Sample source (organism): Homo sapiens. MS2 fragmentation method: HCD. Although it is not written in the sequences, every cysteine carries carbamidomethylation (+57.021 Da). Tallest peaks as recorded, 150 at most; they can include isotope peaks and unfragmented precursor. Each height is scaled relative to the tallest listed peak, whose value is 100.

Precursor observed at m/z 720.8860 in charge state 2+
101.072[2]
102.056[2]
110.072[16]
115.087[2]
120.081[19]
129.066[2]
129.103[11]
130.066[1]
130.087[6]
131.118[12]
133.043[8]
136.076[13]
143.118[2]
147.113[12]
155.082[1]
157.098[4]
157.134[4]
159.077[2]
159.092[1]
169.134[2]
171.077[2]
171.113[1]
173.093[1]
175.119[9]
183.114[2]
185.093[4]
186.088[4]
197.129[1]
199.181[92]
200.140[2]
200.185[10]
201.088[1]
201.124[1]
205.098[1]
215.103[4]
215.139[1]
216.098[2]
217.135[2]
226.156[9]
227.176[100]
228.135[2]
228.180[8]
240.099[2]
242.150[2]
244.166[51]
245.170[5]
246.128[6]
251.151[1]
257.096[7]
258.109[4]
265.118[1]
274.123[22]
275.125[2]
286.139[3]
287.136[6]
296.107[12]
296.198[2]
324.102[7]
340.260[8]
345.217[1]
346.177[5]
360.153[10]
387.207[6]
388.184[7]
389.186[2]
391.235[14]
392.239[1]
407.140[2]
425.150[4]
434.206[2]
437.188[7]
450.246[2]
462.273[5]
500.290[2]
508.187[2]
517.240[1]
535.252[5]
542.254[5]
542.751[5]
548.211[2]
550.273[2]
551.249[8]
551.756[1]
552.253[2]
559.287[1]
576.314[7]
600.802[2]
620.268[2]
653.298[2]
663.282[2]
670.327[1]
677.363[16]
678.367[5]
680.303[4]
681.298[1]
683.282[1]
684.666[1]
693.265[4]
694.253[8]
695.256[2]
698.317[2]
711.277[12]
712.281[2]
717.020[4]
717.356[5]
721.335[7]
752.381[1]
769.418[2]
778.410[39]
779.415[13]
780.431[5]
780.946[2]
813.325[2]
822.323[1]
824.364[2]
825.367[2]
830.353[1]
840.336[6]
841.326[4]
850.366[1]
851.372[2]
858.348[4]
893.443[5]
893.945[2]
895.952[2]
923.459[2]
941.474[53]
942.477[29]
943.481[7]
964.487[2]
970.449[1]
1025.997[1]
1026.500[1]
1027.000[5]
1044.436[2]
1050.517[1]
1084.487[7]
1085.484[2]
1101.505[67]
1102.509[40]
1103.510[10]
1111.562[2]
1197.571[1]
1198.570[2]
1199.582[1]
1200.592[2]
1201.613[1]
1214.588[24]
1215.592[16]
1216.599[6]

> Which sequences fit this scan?
LLICYTTNAFPK
Estimated confidence: 99%

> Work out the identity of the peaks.
y1 (147.113); y2 (244.166); y3 (391.235); y4 (462.273); y5 (576.314); y6 (677.363); y7 (778.410); y8 (941.474); y9 (1101.505); y10 (1214.588); b2 (227.176); b3 (340.260); b4 (500.290); y1-H2O (129.103); y1-NH3 (130.087); y2-H2O (226.156); y5-NH3 (559.287); y8-H2O (923.459); y9-NH3 (1084.487); y9-H2O^2 (542.254); y10-NH3 (1197.571); a2 (199.181); NA internal (186.088); TN internal (216.098); IC-CO internal (246.128); YT internal (265.118); IC internal (274.123); TNA internal (287.136); CY-CO internal (296.107); CY internal (324.102); LIC internal (387.207); TTNA internal (388.184); CYT-H2O internal (407.140); CYT internal (425.150); TNAF internal (434.206); ICY internal (437.188); LICY internal (550.273); imm. F (120.081); imm. C(cam) (133.043); imm. Y (136.076); a2 isotope (200.185); b2 isotope (228.180); y2 isotope (245.170); IC internal isotope (275.125); TTNA internal isotope (389.186); y3 isotope (392.239); y9-H2O^2 isotope (542.751); y6 isotope (678.367); y7 isotope (779.415); y8 isotope (942.477); y8 2nd isotope (943.481); y9-NH3 isotope (1085.484); y9 isotope (1102.509); y9 2nd isotope (1103.510); y10-NH3 isotope (1198.570); y10-NH3 2nd isotope (1199.582); y10-NH3 3rd isotope (1200.592); y10 isotope (1215.592); y10 2nd isotope (1216.599)

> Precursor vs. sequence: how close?
With a calculated m/z of 720.8814, the error comes to +6.4 ppm.